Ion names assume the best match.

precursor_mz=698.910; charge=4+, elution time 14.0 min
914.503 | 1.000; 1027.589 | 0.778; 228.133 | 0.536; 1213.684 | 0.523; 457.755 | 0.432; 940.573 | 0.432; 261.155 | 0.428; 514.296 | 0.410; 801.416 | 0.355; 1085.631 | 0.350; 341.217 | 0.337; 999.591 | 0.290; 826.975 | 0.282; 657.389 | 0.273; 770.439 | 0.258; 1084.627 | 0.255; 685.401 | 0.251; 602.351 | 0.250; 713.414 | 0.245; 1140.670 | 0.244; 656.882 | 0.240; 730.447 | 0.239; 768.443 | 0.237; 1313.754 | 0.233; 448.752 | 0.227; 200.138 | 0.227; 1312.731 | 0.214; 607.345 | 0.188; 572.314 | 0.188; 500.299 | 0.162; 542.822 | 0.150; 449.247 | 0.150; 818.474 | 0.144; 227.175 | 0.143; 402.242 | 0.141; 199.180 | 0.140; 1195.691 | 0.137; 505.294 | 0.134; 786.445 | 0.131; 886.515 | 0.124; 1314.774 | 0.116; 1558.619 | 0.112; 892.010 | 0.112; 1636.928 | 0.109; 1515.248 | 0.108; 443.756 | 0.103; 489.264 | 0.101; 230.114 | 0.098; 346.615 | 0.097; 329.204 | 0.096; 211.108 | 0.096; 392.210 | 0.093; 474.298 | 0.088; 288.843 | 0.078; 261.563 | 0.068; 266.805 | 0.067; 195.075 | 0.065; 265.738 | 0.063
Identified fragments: int. LI-CO 199.180 | int. LN-CO 200.138 | int. LI 227.175 | int. LN 228.133 | int. TQ 230.114 | y3 261.155 | int. ILN 341.217 | b9-H2O++ 448.752 | b9-NH3++ 449.247 | b9++ 457.755 | y5 489.264 | b10-H2O++ 505.294 | b10++ 514.296 | y11++ 542.822 | b6 572.314 | y6 602.351 | y12++ 607.345 | y13++ 656.882 | y13++ isotope 657.389 | b7 685.401 | y14++ 713.414 | y7 730.447 | b8-H2O 768.443 | y15++ 770.439 | b8 786.445 | y16-NH3++ 818.474 | y16++ 826.975 | b9 914.503 | y9 940.573 | a10 999.591 | b10 1027.589 | y11 1084.627 | b11 1140.670 | y12 1213.684 | y13 1312.731 | b26-H2O++ 1314.774
Proposed peptide: IGSSRAITQLILNLVEGSPIKLIDGGK 99%
Chemical formula: C124H218N34O38; Monoisotopic mass: 2791.6171 Da; Taxon: Escherichia coli

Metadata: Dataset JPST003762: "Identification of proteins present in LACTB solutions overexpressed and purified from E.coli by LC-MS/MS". The sample was taken from Escherichia coli. The sample: material: purified recombinant LACTB protein solution; genotype: wild-type LACTB. Digestion was done with trypsin. Fragment spectra were generated by HCD and measured on Q Exactive.